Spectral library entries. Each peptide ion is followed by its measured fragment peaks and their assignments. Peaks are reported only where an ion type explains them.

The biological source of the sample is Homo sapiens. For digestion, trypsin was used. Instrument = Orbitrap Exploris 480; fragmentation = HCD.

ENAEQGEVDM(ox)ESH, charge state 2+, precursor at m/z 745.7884
BEGIN PEAKS
156.0767/0.23 [y1+]
226.0821/0.30 [b2-H2O+]
243.1087/0.13 [y2+]
244.0930/0.28 [b2+]
297.1198/0.63 [b3-H2O+]
315.1302/0.48 [b3+]
426.1624/0.39 [b4-H2O+]
444.1721/0.24 [b4+]
519.1863/0.23 [y4+]
634.2143/0.58 [y5+]
733.2831/0.33 [y6+]
855.3474/0.21 [y8-CH4SO+]
919.3454/1.00 [y8+]
1029.3870/0.15 [y9-H2O+]
1030.3788/0.35 [y9-NH3+]
1047.4094/0.15 [y9+]
1176.4481/0.33 [y10+]
END PEAKS
Estimated confidence: 0.99

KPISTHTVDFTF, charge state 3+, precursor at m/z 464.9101
BEGIN PEAKS
120.0809/1.00 [immonium F]
166.0864/0.68 [y1+]
249.1234/0.04 [y2-H2O+]
267.1342/0.06 [y2+]
332.6930/0.06 [b6++]
339.2396/0.04 [b3+]
374.2109/0.04 [b7-H2O++]
383.2166/0.08 [b7++]
481.2596/0.11 [b9-H2O++]
481.7515/0.06 [b9-NH3++]
490.2646/0.41 [b9++]
563.7978/0.10 [b10++]
605.3179/0.07 [b11-H2O++]
614.3218/0.05 [b11++]
765.4305/0.10 [b7+]
979.5219/0.07 [b9+]
END PEAKS
Estimated confidence: 0.99

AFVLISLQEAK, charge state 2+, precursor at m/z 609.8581
BEGIN PEAKS
120.0808/0.52 [immonium F]
147.1128/0.10 [y1+]
185.1651/0.15 [int VL-CO]
191.1180/0.81 [a2+]
201.1233/0.06 [y2-NH3+]
213.1597/0.15 [int VL]
219.1129/1.00 [b2+]
227.1756/0.07 [int LI]
258.1082/0.07 [int QE]
318.1815/0.64 [b3+]
347.1918/0.10 [y3+]
360.2285/0.07 [int FVL]
431.2659/0.16 [b4+]
458.2255/0.08 [y4-NH3+]
544.3498/0.06 [b5+]
588.3368/0.16 [y5+]
675.3671/0.65 [y6+]
788.4512/0.75 [y7+]
901.5357/0.60 [y8+]
1000.6050/0.24 [y9+]
END PEAKS
Estimated confidence: 0.99

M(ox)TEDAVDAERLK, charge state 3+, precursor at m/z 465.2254
BEGIN PEAKS
129.1023/0.19 [y1-H2O+]
130.0863/0.12 [y1-NH3+]
147.1128/0.29 [y1+]
185.0922/0.20 [b2-CH4SO+]
221.0956/0.13 [a2+]
249.0906/0.10 [b2+]
286.1401/0.06 [int DAV]
308.6925/0.39 [y5++]
314.1348/0.06 [b3-CH4SO+]
316.1139/0.06 [int EDA]
366.2059/0.34 [y6++]
415.7407/0.22 [y7++]
416.2985/0.06 [y3+]
443.8933/0.16 [parent-CH4SO+++]
451.2588/0.29 [y8++]
459.2221/0.17 [parent-H2O+++]
493.1604/0.12 [b4+]
500.1984/0.13 [b5-CH4SO+]
508.7722/0.42 [y9++]
545.3409/0.16 [y4+]
546.1866/0.09 [b5-H2O+]
564.1968/0.15 [b5+]
564.2884/0.30 [y10-H2O++]
573.2938/0.46 [y10++]
616.3777/0.49 [y5+]
623.8176/0.22 [y11++]
731.4045/1.00 [y6+]
830.4736/0.14 [y7+]
901.5095/0.10 [y8+]
1016.5366/0.08 [y9+]
END PEAKS
Estimated confidence: 0.99